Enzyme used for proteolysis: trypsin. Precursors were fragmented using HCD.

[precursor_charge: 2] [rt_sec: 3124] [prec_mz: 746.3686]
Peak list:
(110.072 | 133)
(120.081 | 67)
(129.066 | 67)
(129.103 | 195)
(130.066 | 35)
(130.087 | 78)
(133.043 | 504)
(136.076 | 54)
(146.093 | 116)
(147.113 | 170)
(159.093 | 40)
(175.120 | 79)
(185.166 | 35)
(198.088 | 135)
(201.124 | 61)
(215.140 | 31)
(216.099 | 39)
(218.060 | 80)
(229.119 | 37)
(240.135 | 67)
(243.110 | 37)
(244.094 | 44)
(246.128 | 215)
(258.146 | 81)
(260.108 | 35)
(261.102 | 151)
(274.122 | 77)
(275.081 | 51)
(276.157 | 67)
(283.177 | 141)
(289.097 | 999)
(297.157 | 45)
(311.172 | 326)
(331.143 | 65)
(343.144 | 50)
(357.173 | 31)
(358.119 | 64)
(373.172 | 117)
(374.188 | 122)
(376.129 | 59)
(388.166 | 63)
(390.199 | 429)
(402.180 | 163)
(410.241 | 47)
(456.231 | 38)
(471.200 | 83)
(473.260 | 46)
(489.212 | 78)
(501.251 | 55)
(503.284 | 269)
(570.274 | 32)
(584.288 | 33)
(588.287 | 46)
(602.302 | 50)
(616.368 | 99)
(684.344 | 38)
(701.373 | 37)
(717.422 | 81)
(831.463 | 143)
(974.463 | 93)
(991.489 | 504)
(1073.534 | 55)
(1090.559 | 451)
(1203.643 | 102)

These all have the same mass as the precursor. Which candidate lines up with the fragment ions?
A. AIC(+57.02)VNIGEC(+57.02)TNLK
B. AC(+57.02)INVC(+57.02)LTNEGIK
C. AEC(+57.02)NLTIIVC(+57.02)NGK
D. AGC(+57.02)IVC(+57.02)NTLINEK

The answer is D. Matching b and y ions: 1 for A, 1 for B, 1 for C and 14 for D.

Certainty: confident, 99%
Assignments: 147.113: y1, 276.157: y2, 390.199: y3, 503.284: y4, 616.368: y5, 717.422: y6, 831.463: y7, 991.489: y8, 1090.559: y9, 1203.643: y10, 129.066: b2, 289.097: b3, 402.180: b4, 501.251: b5, 129.103: y1-H2O, 130.087: y1-NH3, 258.146: y2-H2O, 373.172: y3-NH3, 974.463: y8-NH3, 1073.534: y9-NH3, 261.102: a3, 374.188: a4, 198.088: NT-H2O internal, 215.140: TL internal, 216.099: NT internal, 218.060: GC(+57.02) internal, 244.094: NE internal, 246.128: C(+57.02)I-CO internal, 260.108: VC(+57.02) internal, 274.122: C(+57.02)I internal, 275.081: C(+57.02)N internal, 331.143: GC(+57.02)I internal, 358.119: C(+57.02)NT-H2O internal, 376.129: C(+57.02)NT internal, 489.212: C(+57.02)NTL internal, 133.043: imm C(cam)